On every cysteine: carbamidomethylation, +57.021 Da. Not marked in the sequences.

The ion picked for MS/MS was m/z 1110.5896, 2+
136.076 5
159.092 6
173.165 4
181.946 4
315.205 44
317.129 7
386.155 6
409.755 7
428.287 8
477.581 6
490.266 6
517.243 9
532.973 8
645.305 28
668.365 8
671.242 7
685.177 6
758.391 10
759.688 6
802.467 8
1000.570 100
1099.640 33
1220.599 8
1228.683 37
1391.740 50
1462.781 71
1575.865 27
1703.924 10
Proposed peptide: MGGASLQIAYEVPTSTSVLPAK - confident
Mods: none
Monoisotopic mass: 2219.1508 Da
Mass error: +6.2 ppm
Share of listed intensity explained: 86%
Protein: Ectonucleoside triphosphate diphosphohydrolase 7 (ENTPD7, Q9NQZ7)
Location: 259-280
Taxon: Homo sapiens
Neutral mass: 2219.165 Da
Residues the ladder does not order: M1-A4, S5-L6, P13-T14, S15-V18, P20-K22
Fragment ions:
136.076 5 imm. Y
159.092 6 ?
173.165 4 ?
181.946 4 ?
315.205 44 y3
317.129 7 b4
386.155 6 ?
409.755 7 ?
428.287 8 y4
477.581 6 ?
490.266 6 ?
517.243 9 b6
532.973 8 ?
645.305 28 b7
668.365 8 ?
671.242 7 ?
685.177 6 ?
758.391 10 b8
759.688 6 ?
802.467 8 y8
1000.570 100 y10
1099.640 33 y11
1220.599 8 b12
1228.683 37 y12
1391.740 50 y13
1462.781 71 y14
1575.865 27 y15
1703.924 10 y16

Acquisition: The sample comes from Homo sapiens. Spectra were acquired by HCD fragmentation.